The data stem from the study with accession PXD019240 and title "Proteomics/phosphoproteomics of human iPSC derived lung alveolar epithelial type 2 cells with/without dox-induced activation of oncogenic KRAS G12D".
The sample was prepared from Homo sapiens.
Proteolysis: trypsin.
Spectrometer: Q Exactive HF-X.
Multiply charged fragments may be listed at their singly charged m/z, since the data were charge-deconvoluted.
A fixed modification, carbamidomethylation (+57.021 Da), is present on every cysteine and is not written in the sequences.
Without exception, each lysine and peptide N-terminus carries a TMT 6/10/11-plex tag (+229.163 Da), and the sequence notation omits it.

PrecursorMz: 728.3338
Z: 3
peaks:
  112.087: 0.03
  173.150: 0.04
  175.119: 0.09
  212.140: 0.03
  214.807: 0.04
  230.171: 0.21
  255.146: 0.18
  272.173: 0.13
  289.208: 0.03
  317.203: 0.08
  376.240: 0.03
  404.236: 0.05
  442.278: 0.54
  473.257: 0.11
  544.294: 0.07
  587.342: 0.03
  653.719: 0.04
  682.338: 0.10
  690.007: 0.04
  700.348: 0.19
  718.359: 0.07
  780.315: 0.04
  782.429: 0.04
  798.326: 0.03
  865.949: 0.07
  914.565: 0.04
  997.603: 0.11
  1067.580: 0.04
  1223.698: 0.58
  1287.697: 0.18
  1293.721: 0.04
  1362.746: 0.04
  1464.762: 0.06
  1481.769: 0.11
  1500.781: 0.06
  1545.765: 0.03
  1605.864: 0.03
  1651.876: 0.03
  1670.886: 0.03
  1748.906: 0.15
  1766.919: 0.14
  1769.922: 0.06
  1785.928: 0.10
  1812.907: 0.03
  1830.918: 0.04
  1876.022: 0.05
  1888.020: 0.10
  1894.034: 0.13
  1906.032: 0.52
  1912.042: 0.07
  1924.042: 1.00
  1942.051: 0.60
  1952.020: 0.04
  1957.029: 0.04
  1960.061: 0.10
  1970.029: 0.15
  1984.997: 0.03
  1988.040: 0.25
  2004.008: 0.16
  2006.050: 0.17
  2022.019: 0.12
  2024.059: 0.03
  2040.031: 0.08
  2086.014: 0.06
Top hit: SSS(ph)ASS(ph)PEM(ox)KDGLPR (60%) or SSSAS(ph)S(ph)PEM(ox)KDGLPR (20%) or SSS(ph)AS(ph)SPEM(ox)KDGLPR (15%)
The peaks do not settle the modification site.
Source protein: Serine/arginine repetitive matrix protein 2 (SRRM2, Q9UQ35)
Measured neutral mass: 2181.980 Da
Ion assignments, assuming the first:
  112.087 Imm-R-NH3
  175.119 y1
  230.171 tag ion
  255.146 y2-NH3
  272.173 y2
  289.208 a1
  317.203 b1
  376.240 a2
  404.236 b2
  442.278 y4
  473.257 b3-H3PO4
  544.294 b4-H3PO4
  798.326 b6-H3PO4
  914.565 y6
  997.603 y7-CH4SO
  1223.698 y9-CH4SO
  1287.697 y9